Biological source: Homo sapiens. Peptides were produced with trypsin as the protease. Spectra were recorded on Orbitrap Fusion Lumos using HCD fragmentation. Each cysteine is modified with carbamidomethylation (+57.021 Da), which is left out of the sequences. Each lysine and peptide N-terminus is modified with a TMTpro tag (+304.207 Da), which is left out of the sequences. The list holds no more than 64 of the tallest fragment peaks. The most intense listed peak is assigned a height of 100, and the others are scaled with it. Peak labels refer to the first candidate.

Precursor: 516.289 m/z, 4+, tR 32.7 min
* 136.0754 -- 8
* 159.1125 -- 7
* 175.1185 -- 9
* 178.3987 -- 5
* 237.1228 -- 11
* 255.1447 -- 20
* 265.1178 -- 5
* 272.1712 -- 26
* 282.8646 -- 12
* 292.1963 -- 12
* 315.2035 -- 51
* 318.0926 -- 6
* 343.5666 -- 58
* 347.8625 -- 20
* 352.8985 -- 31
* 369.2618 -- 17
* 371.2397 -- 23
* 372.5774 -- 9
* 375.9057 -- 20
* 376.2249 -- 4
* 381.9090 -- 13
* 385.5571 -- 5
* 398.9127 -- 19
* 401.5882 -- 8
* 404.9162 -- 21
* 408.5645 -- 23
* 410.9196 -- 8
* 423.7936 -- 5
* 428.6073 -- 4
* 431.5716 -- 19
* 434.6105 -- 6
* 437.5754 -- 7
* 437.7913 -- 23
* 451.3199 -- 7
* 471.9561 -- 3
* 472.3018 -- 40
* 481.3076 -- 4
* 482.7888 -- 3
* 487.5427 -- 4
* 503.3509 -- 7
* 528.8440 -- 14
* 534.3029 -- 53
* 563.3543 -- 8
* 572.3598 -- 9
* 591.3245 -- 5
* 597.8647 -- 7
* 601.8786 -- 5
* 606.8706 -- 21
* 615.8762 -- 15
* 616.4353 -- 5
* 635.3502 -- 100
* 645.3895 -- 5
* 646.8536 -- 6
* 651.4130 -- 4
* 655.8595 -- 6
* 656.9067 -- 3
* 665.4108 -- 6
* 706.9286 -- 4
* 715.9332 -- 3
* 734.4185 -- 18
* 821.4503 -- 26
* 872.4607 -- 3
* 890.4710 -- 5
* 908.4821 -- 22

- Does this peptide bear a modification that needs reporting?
  Yes. Modification list: phosphorylation on S3.

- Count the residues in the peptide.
  The peptide is 12 residues long.

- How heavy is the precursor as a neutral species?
  Neutral mass = 4 × (m/z − 1.00728) = 2061.127 Da.

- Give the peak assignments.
  Y immonium 136.0754
y1 175.1185
internal TY-CO 237.1228
y2-NH3 255.1447
internal TY 265.1178
y2 272.1712
b2 3+ 292.1963
b3 3+ 347.8625
b1 2+ 369.2618
y3 371.2397
b4 3+ 385.5571
b2 2+ 437.7913
b3-H3PO4 2+ 472.3018
b4-H3PO4 2+ 528.8440
y4 534.3029
b5-H3PO4 2+ 572.3598
b6-H3PO4 2+ 615.8762
y5 635.3502
b6-H2O 2+ 655.8595
b7-H3PO4 2+ 665.4108
b8-H3PO4 2+ 715.9332
y6 734.4185
y7 821.4503
y8-H2O 890.4710
y8 908.4821

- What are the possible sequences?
  KHS(+79.97)LSSVTYVPR [0.98]

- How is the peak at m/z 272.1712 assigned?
  The signal at m/z 272.1712 corresponds to y2, namely the last 2 residues (PR), charge 1+.